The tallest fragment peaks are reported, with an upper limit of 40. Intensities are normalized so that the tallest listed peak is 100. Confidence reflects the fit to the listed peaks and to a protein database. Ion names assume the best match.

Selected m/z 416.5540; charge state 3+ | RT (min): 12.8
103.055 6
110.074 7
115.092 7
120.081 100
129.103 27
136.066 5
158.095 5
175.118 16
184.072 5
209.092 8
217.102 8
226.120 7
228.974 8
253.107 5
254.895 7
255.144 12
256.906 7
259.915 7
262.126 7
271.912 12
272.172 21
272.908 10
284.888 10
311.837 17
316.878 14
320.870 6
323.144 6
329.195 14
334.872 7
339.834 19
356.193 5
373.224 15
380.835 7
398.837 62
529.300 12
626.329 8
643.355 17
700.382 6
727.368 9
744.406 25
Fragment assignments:
y1	175.118
y2	272.172
y3	373.224
y5	529.300
y6	643.355
y7	744.406
y1-NH3	158.095
y2-NH3	255.144
y3-NH3	356.193
y6-NH3	626.329
y7-NH3	727.368
F immonium	120.081
Sequence: FNNKTNGVTPR
Confidence: 99%
Elemental formula: C53H86N18O17
Theoretical neutral mass: 1246.6418 Da
Precursor error: -1.3 ppm
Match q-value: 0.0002
Source protein: Alpha-1,4 glucan phosphorylase (Cgl1308, Q8NQW4)
Protein positions: 446-456
Organism: Corynebacterium glutamicum
Measured neutral mass: 1246.640 Da
Residues whose order the peaks leave open: F1-K4, G7-V8

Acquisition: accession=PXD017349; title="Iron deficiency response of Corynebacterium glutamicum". This sample is of Corynebacterium glutamicum ATCC 13032 origin. The study examines how the soil bacterium Corynebacterium glutamicum adjusts its proteome to iron limitation during growth in glucose minimal medium. Wild-type cells were grown with regular (36 µM) or low (1 µM) iron in biological triplicates, with technical replicates, and harvested in late exponential phase. They were analysed by shotgun nanoLC-MS/MS and SWATH-MS quantification. Cells disrupted by bead beating; soluble proteins digested in solution with trypsin; ultrafiltered through a 10 kDa filter; nanoLC-MS/MS shotgun (DDA) and SWATH-MS on a TripleTOF 6600. The sample was digested using trypsin. Spectrometer: TripleTOF 6600.